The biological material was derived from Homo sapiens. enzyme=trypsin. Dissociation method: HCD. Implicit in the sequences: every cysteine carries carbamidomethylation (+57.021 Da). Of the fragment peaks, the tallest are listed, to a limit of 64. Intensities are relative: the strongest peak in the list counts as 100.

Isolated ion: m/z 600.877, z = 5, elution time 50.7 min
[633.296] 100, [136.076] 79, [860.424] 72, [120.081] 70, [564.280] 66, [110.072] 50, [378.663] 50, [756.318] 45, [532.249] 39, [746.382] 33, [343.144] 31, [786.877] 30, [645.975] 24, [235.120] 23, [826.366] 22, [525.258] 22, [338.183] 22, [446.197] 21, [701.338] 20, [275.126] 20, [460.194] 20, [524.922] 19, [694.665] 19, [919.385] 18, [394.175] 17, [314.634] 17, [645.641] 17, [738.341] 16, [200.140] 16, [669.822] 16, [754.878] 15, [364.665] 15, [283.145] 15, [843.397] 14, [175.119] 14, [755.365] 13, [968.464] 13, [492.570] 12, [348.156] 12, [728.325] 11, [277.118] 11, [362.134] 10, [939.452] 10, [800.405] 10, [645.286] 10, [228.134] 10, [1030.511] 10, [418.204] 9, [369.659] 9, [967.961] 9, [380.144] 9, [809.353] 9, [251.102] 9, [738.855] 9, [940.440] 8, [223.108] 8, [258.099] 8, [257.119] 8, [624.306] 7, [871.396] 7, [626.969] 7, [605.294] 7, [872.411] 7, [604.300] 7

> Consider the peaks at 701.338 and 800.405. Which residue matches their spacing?
The residue mass of valine (V) is 99.068, which matches the gap of 99.067.

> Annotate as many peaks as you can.
175.119 -> y1 +R, 338.183 -> y2 +Y, 564.280 -> y4 +PE, 701.338 -> y5 +H, 800.405 -> y6 +V, 604.300 -> y9 2+ +LFM(ox), 669.822 -> y10 2+ +M, 492.570 -> y11 3+ +H, 786.877 -> y12 2+ +P, 524.922 -> y12 3+, 939.452 -> y15 2+ +TGF, 967.961 -> y16 2+ +G, 645.641 -> y16 3+, 694.665 -> y17 3+ +F, 275.126 -> b2 +HH, 257.119 -> b4 2+ +HT, 314.634 -> b5 2+ +D, 343.144 -> b6 2+ +G, 756.318 -> b7 +A, 378.663 -> b7 2+, 919.385 -> b8 +Y, 460.194 -> b8 2+, 1030.511 -> y8-CH4SO, 754.878 -> y12-CH4SO 2+, 394.175 -> b3-H2O, 369.659 -> b7-H2O 2+, 728.325 -> a7, 235.120 -> internal PH, 110.072 -> Imm-H, 120.081 -> Imm-F, 136.076 -> Imm-Y, 525.258 -> y12 3+ 13C, 645.975 -> y16 3+ 13C, 968.464 -> y16 2+ 13C

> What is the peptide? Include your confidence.
#1 HHHTDGAYFGTGFPHMLFM(ox)VHPEYR [90%]
#2 HHHTDGAYFGTGFPHM(ox)LFMVHPEYR [10%]
These differ only in where the modification sits.
Another precursor seems to contribute: YSEVFEAINITNNER, 3+, precursor 600.29. Ions: 251.102 -> b2, 380.144 -> b3, 418.204 -> y3, 532.249 -> y4, 633.296 -> y5, 746.382 -> y6, 826.366 -> b7, 860.424 -> y7